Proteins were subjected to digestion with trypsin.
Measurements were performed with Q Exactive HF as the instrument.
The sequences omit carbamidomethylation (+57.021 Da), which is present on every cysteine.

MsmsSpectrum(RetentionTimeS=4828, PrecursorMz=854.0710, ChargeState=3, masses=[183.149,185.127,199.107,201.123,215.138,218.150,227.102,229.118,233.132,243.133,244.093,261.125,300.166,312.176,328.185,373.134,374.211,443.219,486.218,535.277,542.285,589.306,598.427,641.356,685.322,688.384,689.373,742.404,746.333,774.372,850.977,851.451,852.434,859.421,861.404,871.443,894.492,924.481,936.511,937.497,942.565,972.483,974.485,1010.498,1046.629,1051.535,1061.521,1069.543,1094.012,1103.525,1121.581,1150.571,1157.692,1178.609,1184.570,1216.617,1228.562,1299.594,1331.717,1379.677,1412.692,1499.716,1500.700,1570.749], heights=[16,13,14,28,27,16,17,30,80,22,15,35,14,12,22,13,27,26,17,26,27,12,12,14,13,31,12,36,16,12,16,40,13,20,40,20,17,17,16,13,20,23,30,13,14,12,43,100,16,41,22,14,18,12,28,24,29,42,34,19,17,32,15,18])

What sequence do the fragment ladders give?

Precursor m/z 854.0710 at 3+ works out to 2559.191 Da neutral mass.

Take water plus a proton (19.018) as the start and read the y series from the C-terminus:
y2 312.176: +293.158 = possibly H + R (order not shown)
y3 443.219: +131.043 = M
y4 542.285: +99.066 = V
y5 641.356: +99.071 = V
y6 742.404: +101.048 = T
y7 871.443: +129.039 = E
y8 972.483: +101.040 = T
y9 1069.543: +97.060 = P
y10 1184.570: +115.027 = D
y11 1299.594: +115.024 = D
y12 1412.692: +113.098 = L/I
y13 1499.716: +87.024 = S
y14 1570.749: +71.033 = A
Step from the final y ion to the whole peptide (MH+): 989.45 = residues left unassigned

b series, read from the N-terminus, beginning at a proton (1.007):
b2 261.125: +260.118 = possibly L/I + M(+15.99), or P + Y (order not shown)
b3 374.211: +113.086 = L/I
b(n) 746.333: +372.122 = residues left unassigned
b(n) 859.421: +113.088 = L/I

From b 859.421, y 1570.749 and the neutral mass: 131.04 = M

The steps fix (260.118 Da)L(372.122 Da)LMASLDDPTETVVM(293.158 Da), where a mass stands for residues that they leave open. L is written for L/I.

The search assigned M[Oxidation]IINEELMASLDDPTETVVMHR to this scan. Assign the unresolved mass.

M[Oxidation]I accounts for the 260.118 gap (calc. 260.119).
NEE accounts for the 372.122 gap (calc. 372.128).
HR accounts for the 293.158 gap (calc. 293.160).
Peptide mass: 2559.202 Da (calculated).

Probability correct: 99%
Matched peaks: 1069.54 [y9]; 233.13 [a2]; 1299.59 [y11]; 742.40 [y6]; 261.13 [b2]; 1499.72 [y13]; 229.12 [int LD]; 1184.57 [y10]; 201.12 [int SL]; 374.21 [b3]; 542.29 [y4]; 215.14 [int EL-28]; 443.22 [y3]; 535.28 [y9(2+)]; 972.48 [y8]; 243.13 [int EL]; 871.44 [y7]; 859.42 [b7]; 1570.75 [y14]; 486.22 [int INEE]; 1412.69 [y12]; 746.33 [b6]; 1094.01 [y19(2+)]; 244.09 [int NE]; 199.11 [int PT]; 641.36 [y5]; 373.13 [int NEE]; 1051.54 [y9-18]; 312.18 [y2]